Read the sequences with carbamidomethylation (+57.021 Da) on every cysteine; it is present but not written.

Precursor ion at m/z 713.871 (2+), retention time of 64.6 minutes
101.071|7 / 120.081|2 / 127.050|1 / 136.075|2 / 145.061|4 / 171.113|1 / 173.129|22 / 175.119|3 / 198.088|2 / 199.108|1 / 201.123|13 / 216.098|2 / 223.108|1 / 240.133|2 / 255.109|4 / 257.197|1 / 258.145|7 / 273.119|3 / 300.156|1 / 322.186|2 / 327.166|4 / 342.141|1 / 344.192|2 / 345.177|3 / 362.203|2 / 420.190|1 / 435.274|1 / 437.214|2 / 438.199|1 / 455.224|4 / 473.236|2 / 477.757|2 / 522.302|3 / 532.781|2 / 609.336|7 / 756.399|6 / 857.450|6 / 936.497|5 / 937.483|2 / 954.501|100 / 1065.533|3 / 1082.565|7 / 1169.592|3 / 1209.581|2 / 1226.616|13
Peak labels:
954.50,y8
173.13,a2
1226.62,y11
201.12,b2
258.15,b3
1082.57,y9
609.34,y5
101.07,Q immonium
756.40,y6
857.45,y7
936.50,y8-H2O
455.22,b5-H2O
327.17,b4-H2O
255.11,internal GSQ-H2O
145.06,internal GS
345.18,b4
175.12,y1
1065.53,y9-NH3
273.12,internal GSQ
522.30,y4
1169.59,y10
532.78,y9-H2O++
473.24,b5
216.10,internal SQ
1209.58,y11-NH3
937.48,y8-NH3
120.08,F immonium
477.76,y8++
322.19,y2
198.09,internal SQ-H2O
240.13,b3-H2O
171.11,internal LG
127.05,internal GS-H2O
435.27,y3
199.11,internal PT
Putative peptide: SLGSQPTFSSLFR
Conf.: 99%
Alternative assignments: none in contention
Modified residues: none | Share of listed intensity explained: 94% | Cleavages seen: 11 of 12 | Source protein: SHSP domain-containing protein (SMACR_09240, A0A8S8ZPG0) | Precursor neutral mass: 1425.727 Da

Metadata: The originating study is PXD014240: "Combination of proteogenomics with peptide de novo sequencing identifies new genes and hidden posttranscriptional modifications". The sample under study is from Sordaria macrospora. Sample details: strain: R19027 (wild type); genotype: wild type; genome: PRJNA391581; material: mycelium; time: 7 days; medium: BMM liquid medium; method: trypsin digestion, pH 8. Cleavage enzyme: trypsin.